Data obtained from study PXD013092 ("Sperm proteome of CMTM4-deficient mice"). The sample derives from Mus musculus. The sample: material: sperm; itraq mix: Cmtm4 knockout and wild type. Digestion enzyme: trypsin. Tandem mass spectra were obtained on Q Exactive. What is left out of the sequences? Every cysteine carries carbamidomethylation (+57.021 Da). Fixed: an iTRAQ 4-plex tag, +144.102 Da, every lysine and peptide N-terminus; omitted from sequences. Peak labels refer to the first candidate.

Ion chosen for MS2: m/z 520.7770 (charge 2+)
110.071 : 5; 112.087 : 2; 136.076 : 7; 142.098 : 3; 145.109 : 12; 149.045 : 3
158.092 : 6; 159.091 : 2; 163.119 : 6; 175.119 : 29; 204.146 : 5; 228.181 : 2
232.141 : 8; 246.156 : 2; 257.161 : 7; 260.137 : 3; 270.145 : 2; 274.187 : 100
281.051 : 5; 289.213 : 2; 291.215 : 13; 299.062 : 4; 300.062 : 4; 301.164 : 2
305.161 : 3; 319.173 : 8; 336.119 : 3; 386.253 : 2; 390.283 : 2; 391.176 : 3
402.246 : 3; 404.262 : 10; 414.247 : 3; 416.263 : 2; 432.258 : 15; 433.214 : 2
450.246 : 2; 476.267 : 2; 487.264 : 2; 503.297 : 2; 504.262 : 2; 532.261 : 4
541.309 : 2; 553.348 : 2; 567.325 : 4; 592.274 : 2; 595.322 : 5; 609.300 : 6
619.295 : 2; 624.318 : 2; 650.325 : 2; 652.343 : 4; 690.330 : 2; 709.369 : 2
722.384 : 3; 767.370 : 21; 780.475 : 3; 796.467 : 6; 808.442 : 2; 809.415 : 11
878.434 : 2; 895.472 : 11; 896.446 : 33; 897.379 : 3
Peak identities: Imm-R-NH3 112.087, Imm-Y 136.076, tag ion 145.109, y1-NH3+ 158.092, y1+ 175.119, a1+ 204.146, b1+ 232.141, y2-NH3+ 257.161, y2+ 274.187, b2-H2O+ 301.164, b2+ 319.173, int YGD 336.119, a3+ 404.262, b3-H2O+ 414.247, b3+ 432.258, a4+ 567.325, y5-NH3+ 592.274, b4+ 595.322, y5+ 609.300, b5+ 652.343, y6+ 722.384, b6+ 767.370, y7+ 809.415
Top candidate: SSLYGDVR - 99%
Chemical formula: C42[13C]3H73N12[15N]O15; Explained intensity: 63%; Bonds covered: 7 of 7; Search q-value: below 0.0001; Source protein: Cation channel sperm-associated auxiliary subunit zeta (Catsperz, Q9CQP8); Protein positions: 21-28; Organism: Mus musculus